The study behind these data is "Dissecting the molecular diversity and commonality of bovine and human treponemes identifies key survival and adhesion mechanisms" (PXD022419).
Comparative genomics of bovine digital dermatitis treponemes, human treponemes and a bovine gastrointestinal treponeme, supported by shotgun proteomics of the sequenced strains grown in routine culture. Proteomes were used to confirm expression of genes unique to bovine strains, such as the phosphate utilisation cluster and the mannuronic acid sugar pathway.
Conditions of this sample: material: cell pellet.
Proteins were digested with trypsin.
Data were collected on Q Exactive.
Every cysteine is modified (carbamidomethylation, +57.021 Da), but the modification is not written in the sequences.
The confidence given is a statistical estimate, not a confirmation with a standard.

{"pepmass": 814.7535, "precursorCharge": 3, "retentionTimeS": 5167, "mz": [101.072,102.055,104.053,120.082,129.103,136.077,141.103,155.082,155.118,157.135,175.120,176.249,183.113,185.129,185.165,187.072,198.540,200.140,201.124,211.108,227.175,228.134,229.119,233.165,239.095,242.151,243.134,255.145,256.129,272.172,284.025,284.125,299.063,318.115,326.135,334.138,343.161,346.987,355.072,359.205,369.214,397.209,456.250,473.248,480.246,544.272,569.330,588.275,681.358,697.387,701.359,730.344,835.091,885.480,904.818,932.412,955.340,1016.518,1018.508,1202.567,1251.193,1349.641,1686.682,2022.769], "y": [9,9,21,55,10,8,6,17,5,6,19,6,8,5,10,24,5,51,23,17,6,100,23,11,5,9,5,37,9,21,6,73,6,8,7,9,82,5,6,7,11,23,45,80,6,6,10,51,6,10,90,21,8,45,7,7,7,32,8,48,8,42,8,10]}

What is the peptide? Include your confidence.
NLDILQPGEIFGEMAILDNSPR
P(correct): 99%

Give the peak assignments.
175.12 = y_1 | 272.17 = y_2 | 359.21 = y_3 | 473.25 = y_4 | 588.28 = y_5 | 701.36 = y_6 | 885.48 = y_8 | 1016.52 = y_9 | 1349.64 = y_12 | 228.13 = b_2 | 343.16 = b_3 | 456.25 = b_4 | 569.33 = b_5 | 697.39 = b_6 | 255.15 = y_2-17 | 211.11 = b_2-17 | 326.14 = b_3-17 | 200.14 = a_2 | 155.08 = int. PG | 157.14 = int. AI-28 | 185.13 = int. AI | 187.07 = int. GE | 201.12 = int. LD-28 | 227.18 = int. IL | 229.12 = int. LD | 242.15 = int. LQ | 243.13 = int. EI | 284.13 = int. PGE | 318.12 = int. GEM | 334.14 = int. FGE | 397.21 = int. PGEI | 101.07 = imm(Q) | 102.06 = imm(E) | 104.05 = imm(M) | 120.08 = imm(F)

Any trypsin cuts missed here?
No.